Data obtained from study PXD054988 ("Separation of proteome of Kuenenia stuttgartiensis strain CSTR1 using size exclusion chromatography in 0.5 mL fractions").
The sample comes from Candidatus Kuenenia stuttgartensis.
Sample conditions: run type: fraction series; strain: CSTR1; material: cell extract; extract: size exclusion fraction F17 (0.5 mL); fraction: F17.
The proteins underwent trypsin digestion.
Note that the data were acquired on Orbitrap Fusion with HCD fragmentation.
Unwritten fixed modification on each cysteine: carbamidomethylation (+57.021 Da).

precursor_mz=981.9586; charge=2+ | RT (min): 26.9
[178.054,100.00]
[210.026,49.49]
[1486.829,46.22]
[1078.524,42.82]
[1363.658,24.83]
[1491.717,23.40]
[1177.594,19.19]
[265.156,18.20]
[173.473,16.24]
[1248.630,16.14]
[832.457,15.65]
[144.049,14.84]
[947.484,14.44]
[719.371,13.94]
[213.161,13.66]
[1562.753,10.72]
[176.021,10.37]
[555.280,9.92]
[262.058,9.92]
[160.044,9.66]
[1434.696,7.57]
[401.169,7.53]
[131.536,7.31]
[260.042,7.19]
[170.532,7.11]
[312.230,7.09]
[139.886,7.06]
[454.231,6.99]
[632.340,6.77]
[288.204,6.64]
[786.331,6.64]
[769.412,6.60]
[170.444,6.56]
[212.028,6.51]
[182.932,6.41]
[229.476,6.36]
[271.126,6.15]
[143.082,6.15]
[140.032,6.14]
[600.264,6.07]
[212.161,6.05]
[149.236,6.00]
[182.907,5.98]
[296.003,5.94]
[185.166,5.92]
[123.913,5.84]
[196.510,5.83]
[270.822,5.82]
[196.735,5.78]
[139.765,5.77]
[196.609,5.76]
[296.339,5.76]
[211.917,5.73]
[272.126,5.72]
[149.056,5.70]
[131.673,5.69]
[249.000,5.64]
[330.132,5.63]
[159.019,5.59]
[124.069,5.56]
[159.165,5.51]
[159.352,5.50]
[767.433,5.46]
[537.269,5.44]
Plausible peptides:
* AAEEAGADAVMDLSTGGELR | 99%
PTMs: none
Chemical formula: C79H131N23O33S
Calculated mass: 1961.9000 Da
Error: +1.3 ppm
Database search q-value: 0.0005
Neutral mass: 1961.903 Da
Order not shown by the fragments: T15-E18, L19-R20
Explained peaks: 143.082 [b2], 272.126 [b3], 288.204 [y2], 330.132 [int. AEE], 401.169 [b4], 600.264 [b7], 632.340 [y6], 719.371 [y7], 786.331 [b9], 832.457 [y8], 947.484 [y9], 1078.524 [y10], 1177.594 [y11], 1248.630 [y12], 1363.658 [y13], 1434.696 [y14], 1491.717 [y15], 1562.753 [y16]